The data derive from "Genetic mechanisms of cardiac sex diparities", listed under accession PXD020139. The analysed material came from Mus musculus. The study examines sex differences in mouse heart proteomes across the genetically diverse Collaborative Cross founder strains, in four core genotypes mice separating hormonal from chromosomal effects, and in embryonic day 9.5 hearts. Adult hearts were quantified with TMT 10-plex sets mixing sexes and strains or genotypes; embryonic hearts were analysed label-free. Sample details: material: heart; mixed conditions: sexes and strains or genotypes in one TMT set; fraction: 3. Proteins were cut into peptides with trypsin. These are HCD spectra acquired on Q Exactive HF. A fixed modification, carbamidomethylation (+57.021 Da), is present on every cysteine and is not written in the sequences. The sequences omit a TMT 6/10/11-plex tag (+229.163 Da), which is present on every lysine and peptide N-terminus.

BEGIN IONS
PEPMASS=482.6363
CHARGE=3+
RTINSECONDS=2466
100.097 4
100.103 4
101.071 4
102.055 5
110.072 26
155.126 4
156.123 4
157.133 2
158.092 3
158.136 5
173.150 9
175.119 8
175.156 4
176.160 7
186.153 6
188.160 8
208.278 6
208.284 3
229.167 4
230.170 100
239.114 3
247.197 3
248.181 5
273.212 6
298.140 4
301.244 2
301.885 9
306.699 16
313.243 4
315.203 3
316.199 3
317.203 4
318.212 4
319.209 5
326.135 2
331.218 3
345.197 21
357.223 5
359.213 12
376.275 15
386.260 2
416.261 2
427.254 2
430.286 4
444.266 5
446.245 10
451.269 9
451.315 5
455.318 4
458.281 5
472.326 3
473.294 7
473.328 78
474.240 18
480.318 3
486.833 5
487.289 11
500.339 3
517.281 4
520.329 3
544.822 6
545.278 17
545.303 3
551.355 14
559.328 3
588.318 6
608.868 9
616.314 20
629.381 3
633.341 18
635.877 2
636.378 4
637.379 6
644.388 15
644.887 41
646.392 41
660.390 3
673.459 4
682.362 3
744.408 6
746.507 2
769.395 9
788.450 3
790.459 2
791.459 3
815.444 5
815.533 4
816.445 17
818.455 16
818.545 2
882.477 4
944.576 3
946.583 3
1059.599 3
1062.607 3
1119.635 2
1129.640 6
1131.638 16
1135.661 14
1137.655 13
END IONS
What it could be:
#1 DEAAKPK [0.99]
Chemical formula: C56[13C]12H115N12[15N]3O18
Precursor mass error: +0.9 ppm
Explained intensity: 39%
Bond coverage: 6 of 6
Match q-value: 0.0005
Protein match: Titin (Ttn, A2ASS6)
Residues: 12853-12859
Measured neutral mass: 1444.887 Da
Annotation: imm. E 102.055, whole tag 230.170, a1 317.203, b1 345.197, y1 376.275, a2 446.245, y4^2 451.315, y2-H2O 455.318, y2 473.328, b2 474.240, y5^2 486.833, b5^2 487.289, AAK internal 500.339, a3 517.281, b3 545.278, y6^2 551.355, a4 588.318, b4 616.314, EAAK internal 629.381